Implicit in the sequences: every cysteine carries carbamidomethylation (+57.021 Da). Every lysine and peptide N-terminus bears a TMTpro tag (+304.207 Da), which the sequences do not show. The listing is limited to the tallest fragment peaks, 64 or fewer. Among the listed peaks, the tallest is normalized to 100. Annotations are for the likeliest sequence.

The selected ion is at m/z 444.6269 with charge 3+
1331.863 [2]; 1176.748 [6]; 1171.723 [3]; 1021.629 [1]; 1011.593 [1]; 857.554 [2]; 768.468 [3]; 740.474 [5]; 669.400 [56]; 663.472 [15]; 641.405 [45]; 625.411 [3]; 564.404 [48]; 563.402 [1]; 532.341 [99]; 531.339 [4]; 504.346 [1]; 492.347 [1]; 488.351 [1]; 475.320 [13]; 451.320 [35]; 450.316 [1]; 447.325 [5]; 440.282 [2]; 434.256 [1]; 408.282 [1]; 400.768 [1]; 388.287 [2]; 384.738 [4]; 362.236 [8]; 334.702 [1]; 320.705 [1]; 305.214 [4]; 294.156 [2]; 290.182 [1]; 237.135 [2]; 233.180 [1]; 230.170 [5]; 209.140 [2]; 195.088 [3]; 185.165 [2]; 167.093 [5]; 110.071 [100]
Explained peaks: immonium H at 110.071; int GH-CO at 167.093; int GH at 195.088; int HV-CO at 209.140; int HV at 237.135; int GHV at 294.156; tag ion at 305.214; b_1 at 362.236; b_5++ at 384.738; y_4++ at 400.768; a_2 at 447.325; y_1 at 451.320; b_2 at 475.320; a_3 at 504.346; b_3 at 532.341; y_2 at 564.404; a_4 at 641.405; y_3 at 663.472; b_4 at 669.400; a_5 at 740.474; b_5 at 768.468; y_5 at 857.554; p at 1331.863
Candidate: GIGHVIK
Match confidence: almost certain
Competing matches: none
PTMs: only the fixed ones; Molecular formula: C49[13C]14H108N12[15N]4O14; Share of listed intensity explained: 92%; Backbone bonds with an ion: 6 of 6; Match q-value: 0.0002; Neutral mass: 1330.859 Da; Residues the ladder does not order: none

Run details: Taxon: Rattus norvegicus. Conditions of this sample: material: hippocampus; time: young adult (8 weeks old at start); tmt mix: ethanol gavage and water gavage rats; fraction: 14. Peptides were generated by digestion with trypsin. Source instrument: Q Exactive HF.